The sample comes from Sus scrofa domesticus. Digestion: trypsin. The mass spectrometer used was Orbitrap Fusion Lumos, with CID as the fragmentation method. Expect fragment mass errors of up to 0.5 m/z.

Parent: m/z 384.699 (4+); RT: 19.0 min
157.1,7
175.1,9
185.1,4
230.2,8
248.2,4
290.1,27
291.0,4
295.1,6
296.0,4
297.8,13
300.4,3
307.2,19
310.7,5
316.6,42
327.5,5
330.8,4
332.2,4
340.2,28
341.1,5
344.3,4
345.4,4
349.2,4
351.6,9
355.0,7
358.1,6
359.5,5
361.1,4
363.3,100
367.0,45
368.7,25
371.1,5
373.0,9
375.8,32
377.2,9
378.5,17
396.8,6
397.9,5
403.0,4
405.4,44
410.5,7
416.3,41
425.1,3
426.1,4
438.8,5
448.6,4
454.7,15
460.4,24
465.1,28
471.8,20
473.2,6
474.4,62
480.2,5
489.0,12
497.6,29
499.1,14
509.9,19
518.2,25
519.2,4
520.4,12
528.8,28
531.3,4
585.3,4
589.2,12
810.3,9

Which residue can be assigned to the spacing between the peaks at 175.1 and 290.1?
A residue mass of 115.0, that of aspartate (D), matches the observed gap of 115.0.

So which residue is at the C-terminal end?
R, arginine.

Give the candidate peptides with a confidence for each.
(tmt)-HLNSEHALDDR
Confidence: 99%

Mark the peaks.
  157.1 y1-H2O
  175.1 y1
  290.1 y2
  295.1 y5++
  297.8 b3++
  316.6 b6+++
  340.2 b7+++
  367.0 b1
  405.4 y3
  416.3 b9+++
  454.7 b10+++
  471.8 y8++
  474.4 b6++
  480.2 b2
  509.9 b7++
  518.2 y4
  519.2 y4 M+1
  528.8 y9++
  585.3 y10++
  589.2 y5
  810.3 b5

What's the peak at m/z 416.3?
Peak m/z 416.3 -> b9+++: the first 9 residues (HLNSEHALD), charge 3+.